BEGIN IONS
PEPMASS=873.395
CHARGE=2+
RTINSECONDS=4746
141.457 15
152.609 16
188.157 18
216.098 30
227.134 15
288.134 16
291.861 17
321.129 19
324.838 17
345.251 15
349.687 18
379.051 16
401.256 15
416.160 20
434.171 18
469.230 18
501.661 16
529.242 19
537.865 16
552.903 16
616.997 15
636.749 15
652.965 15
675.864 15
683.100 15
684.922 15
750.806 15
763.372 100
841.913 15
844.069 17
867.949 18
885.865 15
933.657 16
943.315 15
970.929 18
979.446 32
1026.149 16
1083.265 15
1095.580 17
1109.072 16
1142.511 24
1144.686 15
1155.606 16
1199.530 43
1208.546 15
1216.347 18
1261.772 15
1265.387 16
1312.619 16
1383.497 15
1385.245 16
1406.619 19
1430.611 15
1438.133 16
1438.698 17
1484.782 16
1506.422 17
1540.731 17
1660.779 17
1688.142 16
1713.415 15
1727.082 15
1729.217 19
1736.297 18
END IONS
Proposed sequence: NTMSLGYTDPASGEFR, 0.90
Theoretical neutral mass: 1744.7726 Da; Intensity explained: 25%; Backbone bonds with an ion: 6 of 15; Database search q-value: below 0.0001; Protein: Peptidase M3A/M3B catalytic domain-containing protein (CHLRE_01g023350v5, A0A2K3E673)
Ion assignments: {"b2": 216.10, "b4-H2O": 416.16, "b4": 434.17, "b5-H2O": 529.24, "y7": 763.37, "y9": 979.45, "y10": 1142.51, "y11": 1199.53, "y12": 1312.62}

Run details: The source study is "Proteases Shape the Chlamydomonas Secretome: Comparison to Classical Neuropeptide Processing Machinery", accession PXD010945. Organism(s): Chlamydomonas reinhardtii. Soluble secretome of mating Chlamydomonas reinhardtii gametes (plus and minus mixed) was analysed to find proteases and cleaved extracellular matrix proteins such as pherophorins. Proteins were fractionated by SDS-PAGE gel slices and identified by LC-MS/MS. Runs are replicate secretome preparations without a comparison between conditions. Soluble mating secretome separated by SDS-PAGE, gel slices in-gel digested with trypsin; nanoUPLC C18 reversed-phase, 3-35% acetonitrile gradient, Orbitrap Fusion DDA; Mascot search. The digesting enzyme was trypsin. Data were collected on Orbitrap Fusion.